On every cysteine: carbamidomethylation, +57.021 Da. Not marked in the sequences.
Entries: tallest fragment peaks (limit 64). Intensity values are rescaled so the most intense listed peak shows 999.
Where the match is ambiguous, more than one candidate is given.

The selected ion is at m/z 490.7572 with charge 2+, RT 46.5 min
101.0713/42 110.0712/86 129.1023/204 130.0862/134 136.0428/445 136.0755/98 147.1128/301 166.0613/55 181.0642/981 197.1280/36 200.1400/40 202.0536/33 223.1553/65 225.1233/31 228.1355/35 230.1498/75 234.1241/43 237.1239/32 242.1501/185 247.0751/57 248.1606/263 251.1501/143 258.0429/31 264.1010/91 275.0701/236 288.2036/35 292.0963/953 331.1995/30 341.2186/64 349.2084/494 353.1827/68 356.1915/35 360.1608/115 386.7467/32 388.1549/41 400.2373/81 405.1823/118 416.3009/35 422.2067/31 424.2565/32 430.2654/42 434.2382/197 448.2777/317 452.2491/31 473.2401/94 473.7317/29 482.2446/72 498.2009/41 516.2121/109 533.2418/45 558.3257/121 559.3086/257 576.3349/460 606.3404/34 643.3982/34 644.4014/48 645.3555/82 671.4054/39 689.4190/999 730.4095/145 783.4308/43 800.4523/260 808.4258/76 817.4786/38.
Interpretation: M(diox)QLQVTTK
Probability: 90%
Molecular formula: C40H73N11O15S; Mass error: -1.0 ppm; Matched intensity: 69%; Precursor neutral mass: 979.500 Da; Order taken from the database: none
Labelled peaks:
mz,ion
689.42,y6
292.10,b2
349.21,y3
576.33,y5
136.04,a1
448.28,y4
147.11,y1
248.16,y2
800.45,y7-NH3
559.31,y5-NH3
275.07,b2-NH3
129.10,y1-H2O
242.15,internal QL
130.09,y1-NH3
558.33,y5-H2O
405.18,b3
516.21,b4-NH3
264.10,a2
400.24,y7-H2O++
230.15,y2-H2O
482.24,prec-NH3++
341.22,internal LQV
533.24,b4
430.27,y4-H2O
101.07,imm(Q)
388.15,b3-NH3
200.14,internal QV-CO
671.41,y6-H2O
817.48,y7
228.14,internal QV
331.20,y3-H2O

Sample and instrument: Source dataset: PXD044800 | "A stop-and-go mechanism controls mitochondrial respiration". Organism(s): Saccharomyces cerevisiae. Recorded for this sample: material: mitochondria. Enzyme used for proteolysis: trypsin. The instrument was Orbitrap Exploris 480.